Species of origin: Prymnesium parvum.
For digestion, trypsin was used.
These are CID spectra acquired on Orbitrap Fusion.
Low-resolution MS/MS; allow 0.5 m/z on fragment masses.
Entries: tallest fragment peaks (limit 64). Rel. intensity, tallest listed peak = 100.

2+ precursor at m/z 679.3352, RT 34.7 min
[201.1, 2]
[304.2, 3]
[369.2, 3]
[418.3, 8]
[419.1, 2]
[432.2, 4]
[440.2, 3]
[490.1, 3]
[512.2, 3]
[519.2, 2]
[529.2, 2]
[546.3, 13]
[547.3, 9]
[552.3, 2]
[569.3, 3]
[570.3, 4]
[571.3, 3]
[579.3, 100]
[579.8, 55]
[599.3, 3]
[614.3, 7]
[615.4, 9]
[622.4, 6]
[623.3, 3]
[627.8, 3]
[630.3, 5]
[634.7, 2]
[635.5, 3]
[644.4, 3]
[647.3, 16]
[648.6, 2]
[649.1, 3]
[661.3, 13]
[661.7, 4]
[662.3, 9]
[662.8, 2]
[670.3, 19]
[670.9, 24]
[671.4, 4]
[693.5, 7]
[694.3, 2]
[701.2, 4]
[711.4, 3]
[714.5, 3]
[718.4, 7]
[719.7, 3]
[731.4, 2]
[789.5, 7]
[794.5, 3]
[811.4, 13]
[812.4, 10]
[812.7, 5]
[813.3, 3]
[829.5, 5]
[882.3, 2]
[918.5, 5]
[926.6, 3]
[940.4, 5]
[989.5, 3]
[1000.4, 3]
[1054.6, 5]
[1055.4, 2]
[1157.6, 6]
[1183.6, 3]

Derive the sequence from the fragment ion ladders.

Precursor neutral mass is 1356.656 Da (m/z 679.3352, charge state 2+).

y series, C-terminal end first, starting from the mass of water plus a proton (19.018):
y2 304.2: +285.2 = a gap that could be E + R, or V + W
y3 418.3: +114.1 = N
y4 546.3: +128.0 = K/Q
y5 647.3: +101.0 = T
y6 718.4: +71.1 = A
y7 789.5: +71.1 = A
y8 918.5: +129.0 = E
y9 989.5: +71.0 = A
y11 1157.6: +168.1 = a gap that could be A + P
MH+ minus the last y ion: 200.1 = a gap that could be A + E, or L/I + S, or T + V

b series, read from the N-terminus, starting from a proton (1.007):
b2 201.1: +200.1 = a gap that could be A + E, or L/I + S, or T + V
b4 369.2: +168.1 = a gap that could be A + P
b5 440.2: +71.0 = A
b6 569.3: +129.1 = E
b8 711.4: +142.1 = maybe A + A
b10 940.4: +229.0 = a gap that could be D + N, or K/Q + T
b11 1054.6: +114.2 = N
b12 1183.6: +129.0 = E
From the final b ion to the whole peptide (MH+ minus water): 156.1 = R

So far the sequence reads [200.1 Da][168.1 Da]AEAAT(K/Q)NER, with masses in place of the unread parts.

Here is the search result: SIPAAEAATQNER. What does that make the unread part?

Gap 200.1 -> SI (200.116)
Gap 168.1 -> PA (168.090)
Its calculated mass is 1356.663 Da, and the precursor gives 1356.656.

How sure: near certain, 99%
Peak identities: y2 = 304.2, y3 = 418.3, y4 = 546.3, y5 = 647.3, y6 = 718.4, y7 = 789.5, y8 = 918.5, y9 = 989.5, y11 = 1157.6, y11^2 = 579.3, b2 = 201.1, b4 = 369.2, b5 = 440.2, b6 = 569.3, b8 = 711.4, b10 = 940.4, b11 = 1054.6, b12 = 1183.6, y4-NH3 = 529.2, y5-NH3 = 630.3, b7-H2O = 622.4, b8-H2O = 693.5, b9-H2O = 794.5, parent-H2O^2 = 670.3, y3 isotope = 419.1, b7-H2O isotope = 623.3, b8-H2O isotope = 694.3